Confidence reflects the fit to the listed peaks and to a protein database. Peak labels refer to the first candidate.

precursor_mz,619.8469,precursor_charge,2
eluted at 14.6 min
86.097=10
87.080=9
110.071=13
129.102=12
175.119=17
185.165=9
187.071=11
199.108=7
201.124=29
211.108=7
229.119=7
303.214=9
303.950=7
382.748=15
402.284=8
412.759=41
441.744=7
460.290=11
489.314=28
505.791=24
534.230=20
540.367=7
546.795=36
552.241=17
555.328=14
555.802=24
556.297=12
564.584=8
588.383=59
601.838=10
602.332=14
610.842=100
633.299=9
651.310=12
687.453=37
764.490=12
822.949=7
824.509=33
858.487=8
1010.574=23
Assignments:
* 303.21 = y2
* 402.28 = y3
* 489.31 = y4
* 588.38 = y5
* 687.45 = y6
* 824.51 = y7
* 412.76 = y7 2+
* 1010.57 = y9
* 505.79 = y9 2+
* 555.33 = y10 2+
* 229.12 = b2
* 552.24 = b5
* 651.31 = b6
* 546.80 = b10 2+
* 129.10 = y1-H2O
* 211.11 = b2-H2O
* 534.23 = b5-H2O
* 633.30 = b6-H2O
* 201.12 = a2
* 610.84 = precursor-H2O 2+
* 187.07 = internal GE
* 110.07 = immonium H
Likeliest peptide: EVGEHVVSVRK - 99%
Modified residues: none; Calculated monoisotopic mass: 1237.6779 Da; Precursor mass error: +1.1 ppm; Matched intensity: 74%; Backbone bonds with an ion: 9 of 10; Protein match: Filamin-C (Flnc, Q8VHX6); Protein positions: 2010-2020; Taxon: Mus musculus

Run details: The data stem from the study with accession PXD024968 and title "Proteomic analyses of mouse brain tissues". The biological source of the sample is Mus musculus. The protein sample was treated with trypsin for digestion. Fragmentation by HCD; spectra measured on Q Exactive HF.